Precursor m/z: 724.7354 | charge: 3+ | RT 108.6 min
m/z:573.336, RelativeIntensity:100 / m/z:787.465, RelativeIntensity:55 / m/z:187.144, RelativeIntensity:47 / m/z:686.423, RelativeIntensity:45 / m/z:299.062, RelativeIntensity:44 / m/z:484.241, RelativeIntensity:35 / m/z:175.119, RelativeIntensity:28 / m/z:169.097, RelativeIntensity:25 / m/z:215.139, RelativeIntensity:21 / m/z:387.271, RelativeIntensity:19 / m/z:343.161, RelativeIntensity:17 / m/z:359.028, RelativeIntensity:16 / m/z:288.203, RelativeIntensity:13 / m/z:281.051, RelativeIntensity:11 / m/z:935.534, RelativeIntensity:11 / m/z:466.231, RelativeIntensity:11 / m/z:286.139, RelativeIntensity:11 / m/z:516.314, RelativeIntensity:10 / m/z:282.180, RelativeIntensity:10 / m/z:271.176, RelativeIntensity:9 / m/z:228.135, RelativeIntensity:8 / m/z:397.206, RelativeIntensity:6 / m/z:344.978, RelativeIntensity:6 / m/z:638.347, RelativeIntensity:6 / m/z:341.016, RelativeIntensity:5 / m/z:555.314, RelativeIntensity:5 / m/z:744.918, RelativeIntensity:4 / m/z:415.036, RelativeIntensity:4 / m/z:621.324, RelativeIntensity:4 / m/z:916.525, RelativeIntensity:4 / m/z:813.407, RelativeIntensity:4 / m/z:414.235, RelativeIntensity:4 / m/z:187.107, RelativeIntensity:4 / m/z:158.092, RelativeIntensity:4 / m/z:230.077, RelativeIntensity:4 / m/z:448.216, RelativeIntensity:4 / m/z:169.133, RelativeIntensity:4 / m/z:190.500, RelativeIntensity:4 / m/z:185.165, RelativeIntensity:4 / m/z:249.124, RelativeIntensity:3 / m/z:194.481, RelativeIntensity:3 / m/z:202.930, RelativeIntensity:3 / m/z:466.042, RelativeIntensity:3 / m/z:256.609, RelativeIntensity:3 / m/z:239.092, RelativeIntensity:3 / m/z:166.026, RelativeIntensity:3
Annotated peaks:
- y1, 175.119
- y2, 288.203
- y3, 387.271
- y4, 516.314
- y5, 573.336
- y6, 686.423
- y7, 787.465
- b2, 215.139
- y1-NH3, 158.092
- y2-NH3, 271.176
- y8-H2O, 916.525
- b6-H2O, 638.347
- a2, 187.144
- int(PA), 169.097
- int(LN), 228.135
- int(ND), 230.077
- int(FT), 249.124
- int(PAL), 282.180
- int(GEV), 286.139
- int(LND), 343.161
- int(PALSD), 484.241
Putative IDs: {"TILNDVPALSDVFTIGEVLR": 0.90}
Modifications: none
Theoretical neutral mass: 2171.1838 Da
Precursor mass error: +0.3 ppm
Explained intensity: 73%
Cleavages seen: 8 of 19
Protein's organism: Priestia megaterium
Measured neutral mass: 2171.184 Da
Order not fixed by the main ion series: T1-I2, L3-F13

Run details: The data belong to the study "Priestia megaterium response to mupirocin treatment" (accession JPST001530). The material is from Priestia megaterium NBRC 15308 = ATCC 14581. Proteomic analysis of Priestia megaterium cells on a Q Exactive mass spectrometer. Recorded for this sample: strain: NBRC 15308 (ATCC 14581). The digestion used trypsin. The measurements were made on Q Exactive.